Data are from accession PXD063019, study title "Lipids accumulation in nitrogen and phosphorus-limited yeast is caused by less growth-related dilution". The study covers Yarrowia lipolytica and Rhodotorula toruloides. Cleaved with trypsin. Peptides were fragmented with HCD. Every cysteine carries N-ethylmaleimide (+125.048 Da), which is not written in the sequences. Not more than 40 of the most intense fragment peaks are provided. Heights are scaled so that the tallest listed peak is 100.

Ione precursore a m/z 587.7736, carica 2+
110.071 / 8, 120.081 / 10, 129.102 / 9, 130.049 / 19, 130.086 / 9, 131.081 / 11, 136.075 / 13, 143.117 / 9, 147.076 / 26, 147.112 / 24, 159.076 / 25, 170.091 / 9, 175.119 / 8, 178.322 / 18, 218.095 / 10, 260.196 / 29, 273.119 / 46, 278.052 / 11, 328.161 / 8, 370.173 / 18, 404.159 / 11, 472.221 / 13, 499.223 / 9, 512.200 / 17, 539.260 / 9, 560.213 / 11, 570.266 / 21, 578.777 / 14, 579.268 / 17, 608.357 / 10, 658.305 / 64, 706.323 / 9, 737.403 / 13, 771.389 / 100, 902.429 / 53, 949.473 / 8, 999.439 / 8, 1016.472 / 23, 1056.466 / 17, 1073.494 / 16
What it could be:
#1 TGNMLN[Ammonia-loss]DADIK (prob. 70%)
What each peak is: {"129.102": "y1-18", "130.086": "y1-17", "131.081": "a2", "147.112": "y1", "159.076": "b2", "260.196": "y2", "273.119": "b3", "404.159": "b4", "658.305": "y6", "771.389": "y7", "902.429": "y8", "999.439": "y9-17", "1016.472": "y9", "1056.466": "y10-17", "1073.494": "y10"}